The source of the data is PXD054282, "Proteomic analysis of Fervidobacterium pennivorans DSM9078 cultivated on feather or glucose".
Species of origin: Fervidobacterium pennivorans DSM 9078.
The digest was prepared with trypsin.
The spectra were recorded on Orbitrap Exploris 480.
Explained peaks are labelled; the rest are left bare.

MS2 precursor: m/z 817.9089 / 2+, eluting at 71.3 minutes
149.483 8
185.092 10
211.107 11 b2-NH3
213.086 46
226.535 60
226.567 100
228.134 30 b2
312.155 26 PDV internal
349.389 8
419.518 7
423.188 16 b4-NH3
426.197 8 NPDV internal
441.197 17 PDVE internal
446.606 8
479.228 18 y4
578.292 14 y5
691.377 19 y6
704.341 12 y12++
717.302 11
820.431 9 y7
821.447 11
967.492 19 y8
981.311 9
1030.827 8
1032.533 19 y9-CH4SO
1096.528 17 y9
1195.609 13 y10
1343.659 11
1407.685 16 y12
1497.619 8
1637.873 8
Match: INPDVEFEIVNM[Oxidation]AK
ID confidence: firm, 99%
Mods: oxidation on M12 | Theoretical neutral mass: 1633.8022 Da | Backbone bonds with an ion: 8 of 13 | Species: Fervidobacterium pennivorans | Neutral mass: 1633.803 Da | Residues the ladder does not order: I1-N2, P3-D4, N11-K14